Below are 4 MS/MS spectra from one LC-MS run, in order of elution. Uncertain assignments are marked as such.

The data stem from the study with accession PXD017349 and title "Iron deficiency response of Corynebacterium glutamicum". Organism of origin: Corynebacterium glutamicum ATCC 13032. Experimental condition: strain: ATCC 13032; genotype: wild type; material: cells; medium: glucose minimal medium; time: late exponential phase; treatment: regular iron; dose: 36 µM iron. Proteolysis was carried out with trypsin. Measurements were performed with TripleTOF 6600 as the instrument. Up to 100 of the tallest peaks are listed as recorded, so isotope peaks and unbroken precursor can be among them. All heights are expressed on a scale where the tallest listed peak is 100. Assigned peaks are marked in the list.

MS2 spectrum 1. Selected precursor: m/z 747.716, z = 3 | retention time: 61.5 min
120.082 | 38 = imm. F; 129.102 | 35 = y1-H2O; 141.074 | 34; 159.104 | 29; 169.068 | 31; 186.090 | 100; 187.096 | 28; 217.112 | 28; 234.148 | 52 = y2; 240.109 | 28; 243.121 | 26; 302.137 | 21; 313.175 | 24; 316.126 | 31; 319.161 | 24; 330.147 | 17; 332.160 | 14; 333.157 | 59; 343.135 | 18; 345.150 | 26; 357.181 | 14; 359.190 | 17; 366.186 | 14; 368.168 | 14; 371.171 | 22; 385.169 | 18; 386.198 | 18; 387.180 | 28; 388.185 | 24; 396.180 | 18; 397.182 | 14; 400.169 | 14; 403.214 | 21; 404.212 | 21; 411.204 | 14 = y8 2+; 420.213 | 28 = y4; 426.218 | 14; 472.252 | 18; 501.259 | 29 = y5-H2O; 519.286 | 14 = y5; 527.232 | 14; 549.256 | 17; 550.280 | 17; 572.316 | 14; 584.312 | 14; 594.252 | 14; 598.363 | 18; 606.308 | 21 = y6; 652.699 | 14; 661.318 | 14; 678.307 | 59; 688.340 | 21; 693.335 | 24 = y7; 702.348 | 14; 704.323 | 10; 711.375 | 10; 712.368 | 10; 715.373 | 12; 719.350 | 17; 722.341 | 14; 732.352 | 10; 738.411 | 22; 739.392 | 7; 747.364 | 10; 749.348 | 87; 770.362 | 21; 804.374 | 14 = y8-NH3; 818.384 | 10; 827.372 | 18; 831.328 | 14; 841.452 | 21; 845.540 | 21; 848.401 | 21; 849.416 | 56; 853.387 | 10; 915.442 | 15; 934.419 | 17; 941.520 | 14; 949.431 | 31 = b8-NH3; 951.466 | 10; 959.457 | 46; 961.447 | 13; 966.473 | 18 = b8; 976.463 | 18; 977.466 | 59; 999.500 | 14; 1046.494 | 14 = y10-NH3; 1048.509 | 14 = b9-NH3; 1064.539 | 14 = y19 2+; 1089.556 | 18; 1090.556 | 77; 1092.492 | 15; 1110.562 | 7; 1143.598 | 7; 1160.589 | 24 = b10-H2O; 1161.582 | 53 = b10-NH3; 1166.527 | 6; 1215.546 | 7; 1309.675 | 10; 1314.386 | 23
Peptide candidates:
- LNGFYKENVLLEQSSVADSK	0.90
Calculated mass: 2240.1325 Da
Cleavages seen: 8 of 19
Protein match: Elongation factor Ts (tsf, Q8NP02)
Protein positions: 231-250
Residues whose order the peaks leave open: N2-N8, V9-E12, A17-D18, S19-K20

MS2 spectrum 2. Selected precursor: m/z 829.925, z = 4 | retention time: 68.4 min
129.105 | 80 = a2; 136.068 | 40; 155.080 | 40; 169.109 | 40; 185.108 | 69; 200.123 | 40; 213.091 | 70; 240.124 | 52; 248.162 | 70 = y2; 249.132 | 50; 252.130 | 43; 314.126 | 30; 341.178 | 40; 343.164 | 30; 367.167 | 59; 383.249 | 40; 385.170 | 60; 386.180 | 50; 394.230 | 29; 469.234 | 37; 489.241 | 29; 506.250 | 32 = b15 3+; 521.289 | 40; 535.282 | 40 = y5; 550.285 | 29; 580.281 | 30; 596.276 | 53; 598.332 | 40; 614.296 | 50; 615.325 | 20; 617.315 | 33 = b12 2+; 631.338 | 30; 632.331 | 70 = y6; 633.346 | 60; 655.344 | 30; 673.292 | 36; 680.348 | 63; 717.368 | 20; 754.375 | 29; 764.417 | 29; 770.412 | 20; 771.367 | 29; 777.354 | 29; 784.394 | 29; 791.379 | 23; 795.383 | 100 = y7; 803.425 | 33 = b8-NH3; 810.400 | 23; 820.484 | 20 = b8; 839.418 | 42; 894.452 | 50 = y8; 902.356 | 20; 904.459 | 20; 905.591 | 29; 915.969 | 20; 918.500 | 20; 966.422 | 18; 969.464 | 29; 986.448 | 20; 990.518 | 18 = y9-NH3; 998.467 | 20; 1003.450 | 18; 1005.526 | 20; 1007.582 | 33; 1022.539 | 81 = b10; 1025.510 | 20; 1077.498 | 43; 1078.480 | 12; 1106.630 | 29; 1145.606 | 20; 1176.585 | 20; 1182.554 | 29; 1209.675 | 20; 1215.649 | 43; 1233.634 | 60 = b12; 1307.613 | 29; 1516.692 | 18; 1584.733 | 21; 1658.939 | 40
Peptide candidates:
- GVLHGDKISDPNPGETPDPVGGGLLVYPATDTK	0.90
Calculated mass: 3315.6623 Da
Cleavages seen: 9 of 32
Protein match: DNA 3'-5' helicase (Cgl0775, Q8NSA4)
Protein positions: 922-954
Residues whose order the peaks leave open: G1-I8, S9-D10, P11-N12, P13-E15, T16-L25, A29-D31, T32-K33

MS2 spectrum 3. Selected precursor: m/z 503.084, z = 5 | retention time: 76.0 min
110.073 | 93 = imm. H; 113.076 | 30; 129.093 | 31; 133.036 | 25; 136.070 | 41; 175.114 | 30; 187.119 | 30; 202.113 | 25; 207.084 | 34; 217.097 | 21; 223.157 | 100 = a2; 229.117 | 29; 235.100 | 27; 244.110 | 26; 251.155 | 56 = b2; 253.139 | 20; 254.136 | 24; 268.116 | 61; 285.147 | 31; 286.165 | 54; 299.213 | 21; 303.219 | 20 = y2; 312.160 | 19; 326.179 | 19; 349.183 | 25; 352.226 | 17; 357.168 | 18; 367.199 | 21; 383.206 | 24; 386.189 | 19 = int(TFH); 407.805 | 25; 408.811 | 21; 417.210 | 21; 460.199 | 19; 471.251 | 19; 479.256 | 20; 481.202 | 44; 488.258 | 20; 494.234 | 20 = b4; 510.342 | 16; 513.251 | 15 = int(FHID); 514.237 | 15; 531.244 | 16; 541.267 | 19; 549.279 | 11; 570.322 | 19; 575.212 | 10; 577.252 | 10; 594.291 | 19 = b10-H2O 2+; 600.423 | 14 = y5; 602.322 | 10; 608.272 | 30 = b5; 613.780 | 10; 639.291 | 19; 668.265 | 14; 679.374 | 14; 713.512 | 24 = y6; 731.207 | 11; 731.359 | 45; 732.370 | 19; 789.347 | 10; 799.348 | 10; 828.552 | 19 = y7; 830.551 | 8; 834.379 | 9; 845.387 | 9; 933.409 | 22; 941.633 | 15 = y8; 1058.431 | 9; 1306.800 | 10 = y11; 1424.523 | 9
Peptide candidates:
- HIDQNVLTFHIDHLDLLAIKR	0.90
Calculated mass: 2510.3758 Da
Cleavages seen: 9 of 20
Protein match: Large ribosomal subunit protein bL25 (rplY, Q8NRV2)
Protein positions: 79-99
Residues whose order the peaks leave open: H1-I2, D3-Q4, V6-H10, I11-H13, L17-I19, K20-R21

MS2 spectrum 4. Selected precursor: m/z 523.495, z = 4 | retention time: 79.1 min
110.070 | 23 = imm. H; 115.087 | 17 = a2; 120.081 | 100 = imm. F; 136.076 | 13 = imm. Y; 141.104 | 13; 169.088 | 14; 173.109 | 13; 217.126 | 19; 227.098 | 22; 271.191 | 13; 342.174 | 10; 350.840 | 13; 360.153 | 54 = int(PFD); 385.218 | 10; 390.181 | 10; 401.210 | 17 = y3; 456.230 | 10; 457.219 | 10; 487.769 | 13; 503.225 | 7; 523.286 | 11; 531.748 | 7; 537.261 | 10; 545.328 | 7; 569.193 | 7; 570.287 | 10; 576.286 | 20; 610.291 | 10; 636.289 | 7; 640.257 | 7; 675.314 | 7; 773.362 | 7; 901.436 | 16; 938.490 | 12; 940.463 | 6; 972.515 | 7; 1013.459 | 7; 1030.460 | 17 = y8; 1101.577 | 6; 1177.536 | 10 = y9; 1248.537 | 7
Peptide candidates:
- AAPFDPFPAFEEYAHPER	0.60